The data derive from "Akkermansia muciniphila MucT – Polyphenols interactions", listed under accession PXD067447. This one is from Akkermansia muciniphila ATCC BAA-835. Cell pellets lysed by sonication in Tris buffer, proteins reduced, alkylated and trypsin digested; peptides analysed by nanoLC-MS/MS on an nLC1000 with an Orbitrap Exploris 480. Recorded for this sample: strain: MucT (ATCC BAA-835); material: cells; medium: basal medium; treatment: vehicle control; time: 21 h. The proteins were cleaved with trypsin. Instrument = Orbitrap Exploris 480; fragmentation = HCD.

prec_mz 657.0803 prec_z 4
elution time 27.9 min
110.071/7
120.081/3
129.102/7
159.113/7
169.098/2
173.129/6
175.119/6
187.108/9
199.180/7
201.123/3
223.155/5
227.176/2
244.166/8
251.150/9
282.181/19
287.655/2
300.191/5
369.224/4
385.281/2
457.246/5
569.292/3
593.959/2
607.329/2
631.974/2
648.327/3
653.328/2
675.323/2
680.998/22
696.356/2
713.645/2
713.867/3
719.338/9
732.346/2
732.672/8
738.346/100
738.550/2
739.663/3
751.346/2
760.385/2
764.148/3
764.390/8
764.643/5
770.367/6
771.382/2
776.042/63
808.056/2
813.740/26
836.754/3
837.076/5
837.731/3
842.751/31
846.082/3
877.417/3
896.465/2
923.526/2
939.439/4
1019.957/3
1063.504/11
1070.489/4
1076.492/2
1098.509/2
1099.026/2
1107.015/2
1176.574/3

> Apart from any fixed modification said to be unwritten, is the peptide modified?
No modifications to list.

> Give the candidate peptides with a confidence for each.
{"VSLIGDFNGWNRESHPLERNER": "99%"}

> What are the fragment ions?
738.346 = y18+++, 776.042 = y19+++, 842.751 = y21+++, 813.740 = y20+++, 680.998 = y16+++, 282.181 = b3-H2O, 187.108 = b2, 719.338 = y17+++, 199.180 = int(LI-CO), 159.113 = a2, 110.071 = immonium H, 175.119 = y1, 173.129 = int(SL-CO), 300.191 = b3, 457.246 = y7++, 569.292 = y9++, 120.081 = immonium F, 201.123 = int(SL), 287.655 = y4++, 631.974 = y15+++, 1098.509 = y18-NH3++, 1107.015 = y18++, 593.959 = y14+++, 896.465 = y7-NH3, 169.098 = b2-H2O, 227.176 = int(LI)

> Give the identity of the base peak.
Peak m/z 738.346 -> y18+++: the last 18 residues (GDFNGWNRESHPLERNER), charge 3+.